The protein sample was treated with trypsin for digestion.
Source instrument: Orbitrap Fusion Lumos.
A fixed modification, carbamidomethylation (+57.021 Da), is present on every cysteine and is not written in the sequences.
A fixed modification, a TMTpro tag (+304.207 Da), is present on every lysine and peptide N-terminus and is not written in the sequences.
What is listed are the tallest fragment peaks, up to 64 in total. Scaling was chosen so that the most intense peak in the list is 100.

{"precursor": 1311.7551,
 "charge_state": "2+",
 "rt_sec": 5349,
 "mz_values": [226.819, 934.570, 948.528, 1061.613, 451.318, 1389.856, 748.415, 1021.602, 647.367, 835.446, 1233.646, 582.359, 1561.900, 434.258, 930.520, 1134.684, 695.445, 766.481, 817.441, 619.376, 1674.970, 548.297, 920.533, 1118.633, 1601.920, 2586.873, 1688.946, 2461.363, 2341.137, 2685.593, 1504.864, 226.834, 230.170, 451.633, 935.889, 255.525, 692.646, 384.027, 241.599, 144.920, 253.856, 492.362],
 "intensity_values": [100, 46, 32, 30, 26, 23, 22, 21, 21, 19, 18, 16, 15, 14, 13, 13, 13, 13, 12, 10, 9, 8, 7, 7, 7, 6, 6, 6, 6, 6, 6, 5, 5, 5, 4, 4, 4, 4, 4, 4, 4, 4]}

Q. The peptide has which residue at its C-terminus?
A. That is lysine (K).

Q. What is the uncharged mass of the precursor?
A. In daltons, 2621.496, from (m/z − 1.00728) × 2.

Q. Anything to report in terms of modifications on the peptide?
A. Yes. Mods: deamidation on N9.

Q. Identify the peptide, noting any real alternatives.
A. ENVTSIIGN[Deamidated]GVVLSPAALMK [99%]

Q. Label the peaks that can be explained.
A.
451.32	y1
582.36	y2
695.45	y3
766.48	y4
934.57	y6
1021.60	y7
1134.68	y8
1389.86	y11
1504.86	y12
1561.90	y13
1674.97	y14
434.26	b1
548.30	b2
647.37	b3
748.42	b4
835.45	b5
948.53	b6
1061.61	b7
1118.63	b8
1233.65	b9
1601.92	b13
1688.95	b14
817.44	b5-H2O
930.52	b6-H2O
619.38	a3
920.53	a6

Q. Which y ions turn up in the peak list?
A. y1, y2, y3, y4, y6, y7, y8, y11, y12, y13 and y14.

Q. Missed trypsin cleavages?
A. The peptide contains none.

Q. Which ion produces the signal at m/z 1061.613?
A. Peak m/z 1061.613 -> b7: the first 7 residues (ENVTSII), charge 1+.